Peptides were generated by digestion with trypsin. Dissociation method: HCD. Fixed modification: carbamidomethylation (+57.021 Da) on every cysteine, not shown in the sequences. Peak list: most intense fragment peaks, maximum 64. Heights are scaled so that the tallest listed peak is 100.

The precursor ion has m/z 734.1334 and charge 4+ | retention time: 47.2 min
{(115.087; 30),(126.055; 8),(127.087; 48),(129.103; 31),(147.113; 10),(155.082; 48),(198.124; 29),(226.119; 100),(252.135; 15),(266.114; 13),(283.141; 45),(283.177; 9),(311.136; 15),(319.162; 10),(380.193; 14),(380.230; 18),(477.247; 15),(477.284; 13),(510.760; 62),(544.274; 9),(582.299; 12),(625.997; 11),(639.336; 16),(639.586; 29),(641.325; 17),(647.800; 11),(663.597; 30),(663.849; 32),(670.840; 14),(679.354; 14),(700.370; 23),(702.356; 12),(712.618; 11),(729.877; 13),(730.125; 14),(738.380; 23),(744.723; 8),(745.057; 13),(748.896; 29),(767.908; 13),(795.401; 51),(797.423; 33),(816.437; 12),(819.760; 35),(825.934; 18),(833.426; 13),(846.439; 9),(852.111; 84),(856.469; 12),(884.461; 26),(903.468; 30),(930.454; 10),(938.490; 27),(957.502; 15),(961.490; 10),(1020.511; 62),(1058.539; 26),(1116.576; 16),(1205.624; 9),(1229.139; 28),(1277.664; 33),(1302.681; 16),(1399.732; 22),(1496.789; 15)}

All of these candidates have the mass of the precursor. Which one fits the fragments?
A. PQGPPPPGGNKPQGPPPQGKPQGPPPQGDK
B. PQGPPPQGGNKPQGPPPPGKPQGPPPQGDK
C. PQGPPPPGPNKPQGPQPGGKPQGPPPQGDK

PQGPPPQGGNKPQGPPPPGKPQGPPPQGDK (B). Compare the matched b and y ions: 21 for A, 34 for B and 21 for C.

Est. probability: 99%
Assigned peaks: internal GP-CO at 127.09; y1-H2O at 129.10; y1 at 147.11; internal GP at 155.08; a2 at 198.12; b2 at 226.12; internal GPP at 252.14; b3-NH3 at 266.11; b3 at 283.14; internal PGK at 283.18; y3 at 319.16; b4 at 380.19; internal PPGK at 380.23; b5 at 477.25; internal PPPGK at 477.28; y10^2 at 510.76; y5 at 544.27; internal PQGGNK at 582.30; y19^3 at 626.00; y6 at 641.33; y27^4 at 663.60; y27^4 M+1 at 663.85; b14^2 at 670.84; y14^2 at 700.37; b7 at 702.36; precursor-NH3^4 at 729.88; precursor-NH3^4 M+1 at 730.13; y7 at 738.38; y23^3 at 744.72; y23^3 M+1 at 745.06; y15^2 at 748.90; y8 at 795.40; y16^2 at 797.42; y25^3 at 819.76; y17^2 at 825.93; y26^3 at 852.11; y27^3 at 884.46; y28^3 at 903.47; y19^2 at 938.49; b20^2 at 957.50; y10 at 1020.51; b11 at 1058.54; y23^2 at 1116.58; y12 at 1205.62; y25^2 at 1229.14; y26^2 at 1277.66; y13 at 1302.68; y14 at 1399.73; y15 at 1496.79